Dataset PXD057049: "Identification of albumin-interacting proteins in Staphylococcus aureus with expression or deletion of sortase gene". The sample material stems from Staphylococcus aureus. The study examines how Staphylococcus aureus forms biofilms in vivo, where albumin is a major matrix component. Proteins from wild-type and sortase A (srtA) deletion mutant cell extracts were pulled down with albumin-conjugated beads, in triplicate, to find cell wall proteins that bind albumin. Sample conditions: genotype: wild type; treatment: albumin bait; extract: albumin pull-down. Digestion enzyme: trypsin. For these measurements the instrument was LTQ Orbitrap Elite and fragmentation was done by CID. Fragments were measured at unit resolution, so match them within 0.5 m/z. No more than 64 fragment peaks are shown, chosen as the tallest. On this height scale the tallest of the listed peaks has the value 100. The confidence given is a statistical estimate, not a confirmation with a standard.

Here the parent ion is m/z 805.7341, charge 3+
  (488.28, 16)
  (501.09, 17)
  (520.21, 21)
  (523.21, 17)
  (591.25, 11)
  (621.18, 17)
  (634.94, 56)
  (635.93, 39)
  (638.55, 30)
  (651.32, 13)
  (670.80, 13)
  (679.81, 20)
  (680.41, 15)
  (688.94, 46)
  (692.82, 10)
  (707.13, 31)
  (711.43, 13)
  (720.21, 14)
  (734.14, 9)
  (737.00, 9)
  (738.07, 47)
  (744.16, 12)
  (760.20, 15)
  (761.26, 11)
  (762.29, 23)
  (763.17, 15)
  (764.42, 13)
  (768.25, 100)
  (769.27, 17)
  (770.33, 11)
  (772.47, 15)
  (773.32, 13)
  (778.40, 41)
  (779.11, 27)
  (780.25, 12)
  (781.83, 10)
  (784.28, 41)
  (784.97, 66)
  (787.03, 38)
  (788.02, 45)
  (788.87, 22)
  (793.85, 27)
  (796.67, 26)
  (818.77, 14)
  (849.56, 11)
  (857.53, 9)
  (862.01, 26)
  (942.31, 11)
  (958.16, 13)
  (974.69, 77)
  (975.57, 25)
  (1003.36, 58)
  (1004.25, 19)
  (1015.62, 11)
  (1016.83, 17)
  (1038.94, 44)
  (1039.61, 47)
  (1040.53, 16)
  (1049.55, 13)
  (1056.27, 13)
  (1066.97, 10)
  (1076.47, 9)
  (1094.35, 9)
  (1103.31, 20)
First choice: LGIVHTPHGSFETPM[+15.9949]FM[+15.9949]PVGTK - 98%
Molecular formula: C109H167N27O31S2
Monoisotopic mass: 2414.1763 Da
Intensity explained: 20%
Backbone bonds with an ion: 7 of 21
Species: Staphylococcus aureus
Neutral mass: 2414.180 Da
Fragment assignments:
  520.21 b5 or y9²⁺
  638.55 b12²⁺
  688.94 b13²⁺
  768.25 y21³⁺
  849.56 y15²⁺
  942.31 y8
  958.16 b17²⁺
  1039.61 y9
  1040.53 y9 iso1
  1056.27 b19²⁺